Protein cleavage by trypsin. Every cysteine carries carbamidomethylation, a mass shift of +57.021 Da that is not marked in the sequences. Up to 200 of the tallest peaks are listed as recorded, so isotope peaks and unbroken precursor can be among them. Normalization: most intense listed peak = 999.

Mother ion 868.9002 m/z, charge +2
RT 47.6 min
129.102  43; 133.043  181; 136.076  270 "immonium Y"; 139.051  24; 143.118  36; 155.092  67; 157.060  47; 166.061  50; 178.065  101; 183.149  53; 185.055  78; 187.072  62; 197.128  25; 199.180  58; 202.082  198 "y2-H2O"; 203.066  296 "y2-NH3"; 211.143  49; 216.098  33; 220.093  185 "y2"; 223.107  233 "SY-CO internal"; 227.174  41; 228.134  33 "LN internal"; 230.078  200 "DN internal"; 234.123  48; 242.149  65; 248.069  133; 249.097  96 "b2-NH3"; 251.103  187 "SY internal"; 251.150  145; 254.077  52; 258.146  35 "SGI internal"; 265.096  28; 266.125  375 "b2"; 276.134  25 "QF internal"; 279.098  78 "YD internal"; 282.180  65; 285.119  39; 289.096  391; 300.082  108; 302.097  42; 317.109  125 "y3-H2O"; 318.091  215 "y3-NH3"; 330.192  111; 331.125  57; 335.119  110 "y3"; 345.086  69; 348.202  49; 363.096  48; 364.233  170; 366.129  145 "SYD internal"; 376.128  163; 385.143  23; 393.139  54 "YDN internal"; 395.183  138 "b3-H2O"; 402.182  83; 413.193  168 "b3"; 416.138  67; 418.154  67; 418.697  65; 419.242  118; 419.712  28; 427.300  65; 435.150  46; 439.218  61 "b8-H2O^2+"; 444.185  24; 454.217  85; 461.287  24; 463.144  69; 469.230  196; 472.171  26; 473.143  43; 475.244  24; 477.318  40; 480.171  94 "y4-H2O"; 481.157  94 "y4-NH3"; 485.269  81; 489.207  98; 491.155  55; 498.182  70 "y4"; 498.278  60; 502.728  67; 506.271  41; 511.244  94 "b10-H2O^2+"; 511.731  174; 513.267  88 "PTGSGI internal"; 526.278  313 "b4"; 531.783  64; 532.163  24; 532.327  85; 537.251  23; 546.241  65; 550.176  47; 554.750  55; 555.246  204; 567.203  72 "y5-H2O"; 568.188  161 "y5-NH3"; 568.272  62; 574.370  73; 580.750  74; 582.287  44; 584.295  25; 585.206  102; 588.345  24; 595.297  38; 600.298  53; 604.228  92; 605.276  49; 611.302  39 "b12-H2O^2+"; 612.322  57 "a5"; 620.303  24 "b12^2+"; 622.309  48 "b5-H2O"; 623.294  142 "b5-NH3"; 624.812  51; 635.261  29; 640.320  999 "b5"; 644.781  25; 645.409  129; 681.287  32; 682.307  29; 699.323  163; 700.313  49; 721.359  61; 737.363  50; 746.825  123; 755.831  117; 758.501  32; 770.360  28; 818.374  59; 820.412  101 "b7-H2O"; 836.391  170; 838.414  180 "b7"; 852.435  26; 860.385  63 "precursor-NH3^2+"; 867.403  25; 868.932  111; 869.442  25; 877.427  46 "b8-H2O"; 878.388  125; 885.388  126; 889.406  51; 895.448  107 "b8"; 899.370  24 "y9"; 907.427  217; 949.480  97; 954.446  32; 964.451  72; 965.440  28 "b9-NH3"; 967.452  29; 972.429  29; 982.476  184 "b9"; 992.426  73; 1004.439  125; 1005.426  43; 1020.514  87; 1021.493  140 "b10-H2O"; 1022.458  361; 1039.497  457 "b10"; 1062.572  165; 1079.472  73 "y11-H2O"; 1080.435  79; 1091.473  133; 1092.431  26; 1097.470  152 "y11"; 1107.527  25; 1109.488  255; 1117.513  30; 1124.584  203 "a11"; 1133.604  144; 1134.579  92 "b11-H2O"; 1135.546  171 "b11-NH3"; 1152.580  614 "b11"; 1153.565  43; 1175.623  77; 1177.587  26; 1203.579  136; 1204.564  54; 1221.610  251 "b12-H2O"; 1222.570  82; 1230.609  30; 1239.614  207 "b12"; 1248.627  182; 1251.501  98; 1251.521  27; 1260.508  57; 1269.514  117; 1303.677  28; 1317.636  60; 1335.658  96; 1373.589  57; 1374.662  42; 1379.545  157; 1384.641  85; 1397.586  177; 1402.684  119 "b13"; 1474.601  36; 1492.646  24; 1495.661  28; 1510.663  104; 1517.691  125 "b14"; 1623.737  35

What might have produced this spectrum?
1. HQFLNPTGSGISYDNS (confidence 99%)

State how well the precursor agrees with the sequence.
The theoretical m/z is 868.8974, which gives an error of +3.3 ppm.

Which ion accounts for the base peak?
m/z 640.320: b5, the first 5 residues (HQFLN), charge 1+.

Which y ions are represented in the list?
y2, y3, y4, y9 and y11.

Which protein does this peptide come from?
Uncharacterized protein (SMACR_01514, A0A8S8ZFA3), residues 129 to 144.